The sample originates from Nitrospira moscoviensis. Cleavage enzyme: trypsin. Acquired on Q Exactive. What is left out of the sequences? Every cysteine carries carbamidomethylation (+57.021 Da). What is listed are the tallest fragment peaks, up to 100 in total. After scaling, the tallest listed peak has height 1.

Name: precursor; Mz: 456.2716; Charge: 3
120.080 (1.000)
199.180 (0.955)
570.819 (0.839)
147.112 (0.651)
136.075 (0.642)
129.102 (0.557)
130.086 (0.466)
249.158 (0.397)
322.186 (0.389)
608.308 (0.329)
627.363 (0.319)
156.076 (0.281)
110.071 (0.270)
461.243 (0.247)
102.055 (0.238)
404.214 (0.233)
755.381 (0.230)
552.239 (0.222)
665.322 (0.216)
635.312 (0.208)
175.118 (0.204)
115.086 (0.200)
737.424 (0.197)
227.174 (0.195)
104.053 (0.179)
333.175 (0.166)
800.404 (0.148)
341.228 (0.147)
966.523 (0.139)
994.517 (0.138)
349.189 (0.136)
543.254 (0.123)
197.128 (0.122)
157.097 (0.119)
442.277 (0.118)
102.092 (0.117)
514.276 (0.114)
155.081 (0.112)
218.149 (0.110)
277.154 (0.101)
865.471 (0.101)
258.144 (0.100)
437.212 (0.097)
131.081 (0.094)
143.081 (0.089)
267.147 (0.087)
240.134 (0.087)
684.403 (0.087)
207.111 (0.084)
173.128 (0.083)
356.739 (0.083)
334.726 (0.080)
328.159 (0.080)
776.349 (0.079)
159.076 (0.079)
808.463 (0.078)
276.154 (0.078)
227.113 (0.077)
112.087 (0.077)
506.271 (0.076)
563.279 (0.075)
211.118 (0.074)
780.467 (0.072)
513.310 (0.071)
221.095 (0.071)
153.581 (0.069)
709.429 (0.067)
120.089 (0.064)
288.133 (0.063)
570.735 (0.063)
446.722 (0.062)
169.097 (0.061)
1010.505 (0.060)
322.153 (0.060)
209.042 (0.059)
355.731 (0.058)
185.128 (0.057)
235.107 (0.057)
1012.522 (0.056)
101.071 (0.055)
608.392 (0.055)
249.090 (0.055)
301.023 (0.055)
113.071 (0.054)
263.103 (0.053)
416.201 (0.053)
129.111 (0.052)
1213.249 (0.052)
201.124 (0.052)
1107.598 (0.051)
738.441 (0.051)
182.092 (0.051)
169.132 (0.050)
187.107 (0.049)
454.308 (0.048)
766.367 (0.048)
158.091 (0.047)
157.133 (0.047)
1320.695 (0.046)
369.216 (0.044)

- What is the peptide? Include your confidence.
    IILARPAVEAGEK, probability 0.99

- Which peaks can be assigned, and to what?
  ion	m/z
immonium E	102.06
immonium R-NH3	112.09
y1-H2O	129.10
y1-NH3	130.09
y1	147.11
a2	199.18
b2	227.17
y2-H2O	258.14
y2	276.15
y3	333.18
internal-LAR	341.23
y4	404.21
internal-ILAR	454.31
y10(2+)	514.28
y11(2+)	570.82
y12(2+)	627.36
y8	800.40

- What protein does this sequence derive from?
  PhoH-like protein (ybeZ, A0A0K2GJL4), residues 164 to 176.

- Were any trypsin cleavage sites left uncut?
  Missed sites: 0.